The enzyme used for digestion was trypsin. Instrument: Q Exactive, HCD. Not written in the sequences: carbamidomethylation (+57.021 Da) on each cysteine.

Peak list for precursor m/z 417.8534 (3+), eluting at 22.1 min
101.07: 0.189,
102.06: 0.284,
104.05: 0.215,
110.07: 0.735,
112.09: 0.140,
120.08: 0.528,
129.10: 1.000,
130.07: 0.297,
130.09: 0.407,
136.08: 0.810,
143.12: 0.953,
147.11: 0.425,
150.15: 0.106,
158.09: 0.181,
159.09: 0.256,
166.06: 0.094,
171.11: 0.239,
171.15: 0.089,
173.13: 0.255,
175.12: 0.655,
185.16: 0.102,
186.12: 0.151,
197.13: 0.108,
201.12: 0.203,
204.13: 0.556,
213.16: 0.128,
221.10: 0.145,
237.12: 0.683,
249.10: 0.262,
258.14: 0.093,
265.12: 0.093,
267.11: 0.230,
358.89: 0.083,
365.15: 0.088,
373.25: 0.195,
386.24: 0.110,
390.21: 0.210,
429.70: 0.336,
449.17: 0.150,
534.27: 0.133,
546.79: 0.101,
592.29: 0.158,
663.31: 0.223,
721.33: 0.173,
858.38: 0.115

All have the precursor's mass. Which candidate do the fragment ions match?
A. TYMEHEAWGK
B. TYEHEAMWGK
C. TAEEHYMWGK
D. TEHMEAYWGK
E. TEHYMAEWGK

B, sequence TYEHEAMWGK.

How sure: very strong
Peak annotations: y_1 (147.11), y_2 (204.13), y_3 (390.21), y_5 (592.29), y_6 (721.33), y_7 (858.38), y_7^2 (429.70), b_2 (265.12), y_1-H2O (129.10), y_1-NH3 (130.09), y_2-H2O (186.12), a_2 (237.12), internal EH-H2O (249.10), internal EH (267.11), imm E (102.06), imm M (104.05), imm H (110.07), imm Y (136.08), imm W (159.09)